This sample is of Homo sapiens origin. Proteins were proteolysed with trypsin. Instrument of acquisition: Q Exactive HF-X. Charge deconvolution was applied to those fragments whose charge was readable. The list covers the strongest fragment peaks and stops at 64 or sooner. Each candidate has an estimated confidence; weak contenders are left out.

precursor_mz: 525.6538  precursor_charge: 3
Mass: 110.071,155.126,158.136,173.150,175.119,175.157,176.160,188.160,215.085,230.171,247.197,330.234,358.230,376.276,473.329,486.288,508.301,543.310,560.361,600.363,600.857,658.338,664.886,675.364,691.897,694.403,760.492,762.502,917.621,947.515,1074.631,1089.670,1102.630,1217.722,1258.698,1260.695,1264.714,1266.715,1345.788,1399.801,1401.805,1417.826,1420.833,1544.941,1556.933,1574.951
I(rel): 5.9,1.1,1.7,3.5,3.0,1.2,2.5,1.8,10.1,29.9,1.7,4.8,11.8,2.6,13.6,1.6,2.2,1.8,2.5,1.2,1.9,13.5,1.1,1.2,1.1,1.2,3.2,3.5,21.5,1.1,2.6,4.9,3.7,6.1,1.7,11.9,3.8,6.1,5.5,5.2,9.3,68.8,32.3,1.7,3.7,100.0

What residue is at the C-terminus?
K = lysine.

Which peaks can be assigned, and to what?
230.17 intact tag; 330.23 a1; 358.23 b1; 376.28 y1; 473.33 y2; 486.29 b2; 508.30 b5(2+); 543.31 b3; 560.36 y3; 600.36 y7-H2O(2+); 600.86 y7-NH3(2+); 658.34 b4; 917.62 y4; 1074.63 a6; 1089.67 y6; 1102.63 b6; 1217.72 y7; 1574.95 prec

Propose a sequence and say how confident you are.
[TMT6plex]-QQGDK[TMT6plex]SPK[TMT6plex] [0.99]

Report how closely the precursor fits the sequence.
The calculated m/z equals 525.6538; accordingly, the error equals 0.0 ppm.

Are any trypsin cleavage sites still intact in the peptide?
No cut occurred after K5, so the count is 1.